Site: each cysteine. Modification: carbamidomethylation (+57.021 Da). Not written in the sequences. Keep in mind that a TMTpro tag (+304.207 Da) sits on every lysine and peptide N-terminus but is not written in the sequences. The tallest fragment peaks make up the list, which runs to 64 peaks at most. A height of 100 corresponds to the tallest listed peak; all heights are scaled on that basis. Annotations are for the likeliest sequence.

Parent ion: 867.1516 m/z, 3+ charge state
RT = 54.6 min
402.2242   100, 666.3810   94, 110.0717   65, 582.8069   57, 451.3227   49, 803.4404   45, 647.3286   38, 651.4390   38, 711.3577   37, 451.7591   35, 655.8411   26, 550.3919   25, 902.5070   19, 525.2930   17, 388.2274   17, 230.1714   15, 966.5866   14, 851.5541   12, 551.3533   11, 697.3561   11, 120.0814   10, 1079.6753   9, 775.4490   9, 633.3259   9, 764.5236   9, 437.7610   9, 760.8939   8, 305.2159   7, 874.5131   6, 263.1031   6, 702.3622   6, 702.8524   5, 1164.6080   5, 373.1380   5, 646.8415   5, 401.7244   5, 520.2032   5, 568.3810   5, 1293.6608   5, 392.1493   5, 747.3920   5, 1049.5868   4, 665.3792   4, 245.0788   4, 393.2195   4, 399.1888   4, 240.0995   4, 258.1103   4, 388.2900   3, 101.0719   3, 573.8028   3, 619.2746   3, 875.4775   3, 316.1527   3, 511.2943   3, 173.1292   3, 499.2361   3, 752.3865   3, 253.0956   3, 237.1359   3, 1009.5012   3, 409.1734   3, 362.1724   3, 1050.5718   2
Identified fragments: y(1)+ 451.3227, y(2)+ 550.3919, y(3)+ 651.4390, y(4)+ 764.5236, y(5)+ 851.5541, y(6)+ 966.5866, y(7)+ 1079.6753, b(2)+ 551.3533, b(3)+ 666.3810, b(4)+ 803.4404, b(4)++ 402.2242, b(5)+ 902.5070, b(5)++ 451.7591, b(6)+ 1049.5868, b(6)++ 525.2930, b(7)+ 1164.6080, b(7)++ 582.8069, b(8)+ 1293.6608, b(8)++ 647.3286, b(9)++ 711.3577, b(10)++ 760.8939, b(4)-H2O++ 393.2195, b(7)-H2O++ 573.8028, b(10)-NH3++ 752.3865, a(4)+ 775.4490, a(5)+ 874.5131, internal HV 237.1359, internal EQ-H2O 240.0995, internal DE 245.0788, internal DH 253.0956, internal EQ 258.1103, internal FD 263.1031, internal IDS 316.1527, internal VFD 362.1724, internal DEQ 373.1380, internal FDE 392.1493, internal DHVF 499.2361, internal FDEQ 520.2032, imm(Q) 101.0719, imm(H) 110.0717, imm(F) 120.0814, cleaved tag 305.2159
Proposed sequence: FVDHVFDEQVIDSLTVK - firm, 99%
PTMs: only the fixed ones
Calculated mass: 2598.4190 Da
Precursor error: +5.4 ppm
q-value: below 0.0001
Precursor neutral mass: 2598.433 Da
Residues the ladder does not order: F1-V2

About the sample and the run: Species of origin: Mus musculus. The sample: material: medial prefrontal cortex. Digestion: trypsin. Run on Orbitrap Fusion Lumos.